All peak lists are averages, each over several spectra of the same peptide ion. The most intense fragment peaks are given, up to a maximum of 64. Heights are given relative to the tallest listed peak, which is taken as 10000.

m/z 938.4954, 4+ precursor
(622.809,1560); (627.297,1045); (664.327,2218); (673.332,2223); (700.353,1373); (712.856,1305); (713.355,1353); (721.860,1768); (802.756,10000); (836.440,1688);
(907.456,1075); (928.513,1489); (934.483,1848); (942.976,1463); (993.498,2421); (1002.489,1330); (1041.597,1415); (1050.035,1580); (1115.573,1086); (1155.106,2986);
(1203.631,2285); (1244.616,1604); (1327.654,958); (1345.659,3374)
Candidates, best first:
  IFEFLHGSALETPPIITAENC(+57.02)QQILTVLLHSMK (confidence 0.90)
Modified residues: carbamidomethylation on C21 | Molecular formula: C170H272N42O49S2
Peak annotations: b(11)²⁺ (622.809); b(12)-H2O²⁺ (664.327); b(12)²⁺ (673.332); b(13)-H2O²⁺ (712.856); b(13)-H2O²⁺ isotope (713.355); b(13)²⁺ (721.860); y(21)³⁺ (802.756); y(22)³⁺ (836.440); y(15)²⁺ (907.456); y(8) (928.513); y(16)²⁺ (942.976); y(17)²⁺ (993.498); b(9) (1002.489); y(9) (1041.597); y(18)²⁺ (1050.035); b(10) (1115.573); y(20)²⁺ (1155.106); y(21)²⁺ (1203.631); b(11) (1244.616); b(12)-H2O (1327.654); b(12) (1345.659)

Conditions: Organism of origin: Zea mays. Dissociation method: CID.